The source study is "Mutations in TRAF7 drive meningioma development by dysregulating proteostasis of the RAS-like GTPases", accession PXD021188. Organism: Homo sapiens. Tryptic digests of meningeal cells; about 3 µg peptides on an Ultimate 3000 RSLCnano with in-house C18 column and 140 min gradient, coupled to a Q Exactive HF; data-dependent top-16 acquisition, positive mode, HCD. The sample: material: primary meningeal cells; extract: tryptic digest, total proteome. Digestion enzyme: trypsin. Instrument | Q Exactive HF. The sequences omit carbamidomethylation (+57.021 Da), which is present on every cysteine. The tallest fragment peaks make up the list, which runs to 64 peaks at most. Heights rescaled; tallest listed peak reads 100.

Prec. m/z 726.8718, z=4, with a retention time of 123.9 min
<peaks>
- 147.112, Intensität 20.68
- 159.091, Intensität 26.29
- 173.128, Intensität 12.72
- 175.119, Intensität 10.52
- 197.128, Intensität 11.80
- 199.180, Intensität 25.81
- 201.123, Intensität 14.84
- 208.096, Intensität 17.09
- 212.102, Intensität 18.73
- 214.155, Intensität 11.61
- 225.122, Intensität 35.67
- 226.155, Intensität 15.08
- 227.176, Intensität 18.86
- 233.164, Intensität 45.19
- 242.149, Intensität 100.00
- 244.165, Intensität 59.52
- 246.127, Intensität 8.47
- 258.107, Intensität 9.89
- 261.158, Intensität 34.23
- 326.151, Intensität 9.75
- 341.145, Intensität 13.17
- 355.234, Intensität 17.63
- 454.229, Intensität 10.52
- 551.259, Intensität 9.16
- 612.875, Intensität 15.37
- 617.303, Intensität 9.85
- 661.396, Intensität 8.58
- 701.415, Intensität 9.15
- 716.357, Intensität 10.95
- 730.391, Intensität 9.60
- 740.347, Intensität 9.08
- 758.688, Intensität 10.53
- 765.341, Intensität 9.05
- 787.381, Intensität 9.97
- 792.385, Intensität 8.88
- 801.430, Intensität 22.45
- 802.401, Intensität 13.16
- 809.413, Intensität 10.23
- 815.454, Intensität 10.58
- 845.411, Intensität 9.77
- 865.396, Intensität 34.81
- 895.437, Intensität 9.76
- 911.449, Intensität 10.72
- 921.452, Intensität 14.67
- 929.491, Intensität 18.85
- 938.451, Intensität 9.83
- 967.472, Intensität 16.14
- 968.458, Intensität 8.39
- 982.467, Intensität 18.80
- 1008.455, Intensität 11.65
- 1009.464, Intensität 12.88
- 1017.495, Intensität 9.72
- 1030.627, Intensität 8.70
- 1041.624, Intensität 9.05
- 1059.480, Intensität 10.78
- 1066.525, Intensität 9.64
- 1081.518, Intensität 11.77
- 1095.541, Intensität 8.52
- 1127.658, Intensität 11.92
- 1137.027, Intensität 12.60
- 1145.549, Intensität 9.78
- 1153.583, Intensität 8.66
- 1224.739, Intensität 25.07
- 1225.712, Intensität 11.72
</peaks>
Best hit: LQLFIQEVNHAVEETSHQALQNMPK
Confidence: confident, 99%
Modifications: none; Formula: C127H202N36O40S; Precursor mass error: -0.6 ppm; Share of listed intensity explained: 37%; Cleavages seen: 12 of 24; Protein match: Conserved oligomeric Golgi complex subunit 7 (COG7, P83436); Location: 44-68; Stretches of unproven order: L1-Q2, F4-I5, E7-V8, N9-T15, S16-H17, Q21-M23
Identified fragments: 242.149 [b2], 244.165 [y2], 225.122 [b2-NH3], 801.430 [y7], 147.112 [y1], 929.491 [y8], 355.234 [b3], 967.472 [y17^2], 226.155 [y2-H2O], 1137.027 [y20-NH3^2], 1081.518 [y19^2], 214.155 [a2], 911.449 [b16-NH3^2], 617.303 [y5], 1145.549 [y20^2], 730.391 [y6], 1153.583 [y10]